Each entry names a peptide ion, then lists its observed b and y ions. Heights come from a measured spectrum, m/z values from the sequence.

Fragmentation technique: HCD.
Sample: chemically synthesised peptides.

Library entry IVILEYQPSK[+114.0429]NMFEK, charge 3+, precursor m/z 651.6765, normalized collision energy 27
147.113 5 y1
213.160 62 b2
276.155 5 y2
326.244 14 b3
423.224 9 y3
439.328 2 b4
547.769 31 y8(2+)
554.264 3 y4
568.370 4 b5
611.798 4 y9(2+)
668.307 7 y5
693.330 15 y10(2+)
731.434 2 b6
757.851 19 y11(2+)
814.393 34 y12(2+)
870.935 56 y13(2+)
910.445 3 y6
920.469 8 y14(2+)
997.477 5 y7
1094.530 100 y8
1222.589 9 y9
1385.652 9 y10
1514.694 4 y11

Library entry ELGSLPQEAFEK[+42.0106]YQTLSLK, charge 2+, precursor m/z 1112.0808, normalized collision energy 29
147.113 8 y1
243.134 14 b2
260.197 8 y2
300.155 7 b3
347.229 32 y3
387.187 28 b4
460.313 11 y4
500.271 15 b5
561.361 20 y5
689.419 17 y6
725.383 1 b7
852.483 25 y7
854.425 19 b8
862.449 100 y14(2+)
918.991 10 y15(2+)
991.017 1 y17(2+)
1022.588 22 y8
1072.531 1 b10
1151.631 23 y9
1298.699 29 y10
1369.736 24 y11
1498.779 18 y12
1626.837 5 y13
1723.890 60 y14
1836.974 1 y15

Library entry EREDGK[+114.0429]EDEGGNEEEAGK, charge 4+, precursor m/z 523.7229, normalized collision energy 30
147.113 21 y1
204.134 64 y2
275.171 79 y3
286.151 6 b2
388.675 7 y7(2+)
404.214 100 y4
415.194 29 b3
479.715 14 b7(2+)
520.545 3 b13(3+)
530.221 23 b4
533.257 81 y5
537.228 25 b8(2+)
587.242 16 b5
601.750 23 b9(2+)
630.260 16 b10(2+)
632.252 6 y12(2+)
658.771 31 b11(2+)
662.299 41 y6
715.793 41 b12(2+)
776.342 7 y7
780.314 27 b13(2+)
781.832 3 y14(2+)
829.380 8 b6
833.364 4 y8
844.835 6 b14(2+)
890.385 8 y9
958.422 10 b7
1073.449 5 b8
1202.492 2 b9

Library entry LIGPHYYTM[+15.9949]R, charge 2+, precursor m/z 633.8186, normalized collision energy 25
175.119 3 y1
227.175 7 b2
284.197 3 b3
423.202 2 y3
443.697 14 y6(2+)
492.224 23 y7(2+)
518.309 4 b5
520.735 100 y8(2+)
577.277 20 y9(2+)
586.265 8 y4
681.372 5 b6
749.329 10 y5
844.435 1 b7
886.388 2 y6
983.440 4 y7
1040.462 18 y8
1092.518 1 b9

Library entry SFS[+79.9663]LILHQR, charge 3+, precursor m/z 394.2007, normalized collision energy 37
175.119 38 y1
220.622 21 y3(2+)
235.108 22 b2
277.164 14 y4(2+)
303.178 38 y2
333.706 10 y5(2+)
440.236 80 y3
553.320 100 y4
666.405 39 y5
779.489 3 y6

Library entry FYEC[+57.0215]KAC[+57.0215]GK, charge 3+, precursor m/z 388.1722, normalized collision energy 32
147.113 33 y1
204.134 48 y2
282.152 6 y5(2+)
311.139 6 b2
362.167 38 y6(2+)
364.165 67 y3
426.689 10 y7(2+)
435.202 100 y4
440.182 2 b3
508.220 20 y8(2+)
563.297 42 y5
723.328 50 y6
852.370 20 y7

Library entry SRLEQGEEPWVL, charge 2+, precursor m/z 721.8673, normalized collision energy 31
132.102 5 y1
231.170 22 y2
465.220 5 b8(2+)
486.267 10 b4
513.746 12 b9(2+)
514.302 8 y4
606.786 14 b10(2+)
614.326 11 b5
656.320 11 b11(2+)
671.347 4 b6
772.388 4 y6
800.390 31 b7
929.432 100 b8
1026.485 11 b9
1212.564 47 b10

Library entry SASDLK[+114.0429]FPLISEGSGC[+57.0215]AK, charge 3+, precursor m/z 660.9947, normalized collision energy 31
147.113 4 y1
159.076 24 b2
218.150 4 y2
246.108 4 b3
361.135 11 b4
378.181 3 y3
398.169 1 y8(2+)
435.202 10 y4
454.711 2 y9(2+)
474.219 7 b5
480.743 4 b8(2+)
522.234 11 y5
537.285 5 b9(2+)
559.779 9 y11(2+)
579.255 55 y6
593.827 2 b10(2+)
633.313 7 y12(2+)
708.298 26 y7
716.357 9 b6
754.382 5 y13(2+)
795.330 100 y8
802.402 2 b15(2+)
810.924 1 y14(2+)
863.426 17 b7
908.414 34 y9
911.954 2 y16(2+)
960.479 2 b8
1021.498 5 y10
1073.563 20 b9
1118.551 24 y11
1186.647 2 b10
1265.620 6 y12

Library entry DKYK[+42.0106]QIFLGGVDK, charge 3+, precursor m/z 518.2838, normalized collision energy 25
244.129 5 b2
262.140 8 y2
289.153 3 b4(2+)
294.671 12 y6(2+)
353.182 33 b5(2+)
368.205 13 y7(2+)
409.724 19 b6(2+)
418.230 8 y4
424.747 4 y8(2+)
475.251 100 y5
483.258 17 b7(2+)
539.800 3 b8(2+)
577.298 21 b4
588.335 91 y6
655.361 3 y11(2+)
705.357 57 b5
735.404 80 y7
818.441 61 b6
848.488 19 y8
965.509 32 b7

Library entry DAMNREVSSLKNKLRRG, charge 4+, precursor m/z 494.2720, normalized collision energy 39
187.071 21 b2
232.140 3 y2
315.214 3 y5(2+)
357.896 3 y9(3+)
372.235 7 y6(2+)
386.907 4 y10(3+)
436.283 19 y7(2+)
492.825 14 y8(2+)
514.978 6 y13(3+)
536.341 26 y9(2+)
552.992 43 y14(3+)
579.857 51 y10(2+)
588.256 4 b5
596.672 100 y15(3+)
620.351 20 y16(3+)
629.391 11 y11(2+)
673.330 3 b12(2+)
693.912 9 y12(2+)
717.298 10 b6

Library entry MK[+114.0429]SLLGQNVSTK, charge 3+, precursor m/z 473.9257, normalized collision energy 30
147.113 22 y1
248.160 16 y2
287.655 2 b4(2+)
335.193 64 y3
338.685 2 y6(2+)
344.197 3 b5(2+)
367.196 2 y7(2+)
372.707 2 b6(2+)
374.186 11 b2
423.738 3 y8(2+)
434.261 29 y4
436.737 2 b7(2+)
461.218 9 b3
543.292 2 b9(2+)
548.304 78 y5
574.302 68 b4
644.865 2 y11(2+)
676.362 20 y6
687.386 27 b5
733.384 100 y7
744.407 12 b6
846.468 12 y8
872.466 7 b7
986.509 4 b8

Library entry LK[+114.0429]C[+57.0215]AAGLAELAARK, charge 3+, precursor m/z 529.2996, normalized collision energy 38
147.113 6 y1
223.148 4 y4(2+)
279.690 11 y5(2+)
294.152 1 b4(2+)
303.214 5 y2
329.671 3 b5(2+)
344.211 2 y6(2+)
356.229 8 b2
358.181 3 b6(2+)
374.251 30 y3
379.730 10 y7(2+)
414.723 4 b7(2+)
436.272 2 y8(2+)
445.288 97 y4
450.242 2 b8(2+)
464.782 2 y9(2+)
500.301 4 y10(2+)
516.260 8 b3
535.819 2 y11(2+)
558.372 92 y5
587.297 8 b4
606.824 1 b11(2+)
615.835 9 y12(2+)
658.334 16 b5
687.415 90 y6
715.356 74 b6
736.904 5 y13(2+)
758.452 100 y7
828.440 22 b7
871.536 11 y8
899.477 7 b8
928.557 24 y9
999.595 16 y10
1028.519 5 b9
1070.632 6 y11
1230.662 2 y12

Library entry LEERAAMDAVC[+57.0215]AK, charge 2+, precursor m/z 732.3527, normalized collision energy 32
147.113 47 y1
218.150 48 y2
243.134 5 b2
378.181 88 y3
458.713 19 b8(2+)
477.249 18 y4
494.232 19 b9(2+)
528.278 7 b4
546.768 21 y10(2+)
548.286 39 y5
611.289 86 y11(2+)
801.392 6 b7
865.391 7 y8
916.419 100 b8
987.456 82 b9
1086.525 88 b10
1246.555 26 b11
1317.593 24 b12

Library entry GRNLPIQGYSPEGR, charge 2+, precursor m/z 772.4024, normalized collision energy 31
175.119 23 y1
214.130 18 b2
232.140 100 y2
328.173 18 b3
458.236 21 y4
545.268 13 y5
552.278 13 y10(2+)
608.820 5 y11(2+)
651.394 13 b6
708.331 5 y6
743.892 5 y13(2+)
765.353 32 y7
779.452 17 b7
836.474 7 b8
893.411 21 y8
999.537 12 b9
1006.495 9 y9
1086.569 41 b10
1103.548 92 y10
1216.632 13 y11
1312.664 67 b12
1330.675 30 y12
1369.686 15 b13